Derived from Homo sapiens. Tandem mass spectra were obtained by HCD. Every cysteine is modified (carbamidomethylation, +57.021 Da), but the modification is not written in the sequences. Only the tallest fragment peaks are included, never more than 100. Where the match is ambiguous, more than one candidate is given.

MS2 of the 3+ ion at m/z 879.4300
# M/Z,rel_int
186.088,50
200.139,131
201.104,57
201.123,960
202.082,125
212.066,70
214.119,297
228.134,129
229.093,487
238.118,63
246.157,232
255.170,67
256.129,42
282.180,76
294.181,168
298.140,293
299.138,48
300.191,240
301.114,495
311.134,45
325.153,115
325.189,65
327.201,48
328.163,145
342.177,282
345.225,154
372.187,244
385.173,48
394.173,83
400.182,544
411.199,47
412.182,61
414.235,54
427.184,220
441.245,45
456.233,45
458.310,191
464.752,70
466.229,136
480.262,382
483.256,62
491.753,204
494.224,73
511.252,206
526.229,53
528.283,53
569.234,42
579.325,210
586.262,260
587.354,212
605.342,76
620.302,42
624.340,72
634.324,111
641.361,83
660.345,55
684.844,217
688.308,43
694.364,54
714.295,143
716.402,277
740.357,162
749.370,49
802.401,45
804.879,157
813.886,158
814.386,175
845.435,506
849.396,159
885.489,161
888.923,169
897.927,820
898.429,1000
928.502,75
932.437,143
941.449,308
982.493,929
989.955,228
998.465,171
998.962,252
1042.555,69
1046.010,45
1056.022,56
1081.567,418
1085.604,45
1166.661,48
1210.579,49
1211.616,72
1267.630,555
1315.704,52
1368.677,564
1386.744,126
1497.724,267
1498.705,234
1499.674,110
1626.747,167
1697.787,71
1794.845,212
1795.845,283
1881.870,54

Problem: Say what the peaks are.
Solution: 200.139 (int. NL-CO); 201.123 (b2); 202.082 (int. NS); 214.119 (int. VN); 228.134 (int. NL); 229.093 (int. NN); 238.118 (int. SPA-H2O); 246.157 (y2); 256.129 (int. SPA); 282.180 (b3-H2O); 294.181 (y5++); 298.140 (int. PAE); 300.191 (b3); 327.201 (int. LVN); 328.163 (int. VNN); 342.177 (int. NNL); 345.225 (y3); 385.173 (int. SPAE); 414.235 (b4); 427.184 (int. PAEE); 441.245 (int. LVNN); 458.310 (y4); 491.753 (y8++); 511.252 (b5-NH3); 528.283 (b5); 587.354 (y5); 624.340 (b6-NH3); 634.324 (y11++); 641.361 (b6); 684.844 (y12++); 716.402 (y6); 740.357 (y13-H2O++); 749.370 (y13++); 804.879 (y14-H2O++); 813.886 (y14++); 814.386 (y14++ M+1); 845.435 (y7); 849.396 (y15++); 888.923 (y16-H2O++); 897.927 (y16++); 898.429 (y16++ M+1); 932.437 (y17-H2O++); 941.449 (y17++); 982.493 (y8); 989.955 (y18-NH3++); 998.465 (y18++); 998.962 (y18++ M+1); 1046.010 (y19-H2O++); 1081.567 (y9); 1267.630 (y11); 1368.677 (y12); 1497.724 (y13); 1626.747 (y14); 1697.787 (y15); 1794.845 (y16); 1795.845 (y16 M+1); 1881.870 (y17)

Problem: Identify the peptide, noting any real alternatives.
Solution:
1) SLVNNLNSPAEETGEVHEEELVAR 0.99

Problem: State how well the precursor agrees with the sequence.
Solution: Expected m/z 879.4315; deviation -1.7 ppm.

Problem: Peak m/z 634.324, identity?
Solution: That peak, m/z 634.324, is y11++: the last 11 residues (GEVHEEELVAR), charge 2+.

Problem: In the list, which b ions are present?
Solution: b2, b3, b4, b5 and b6.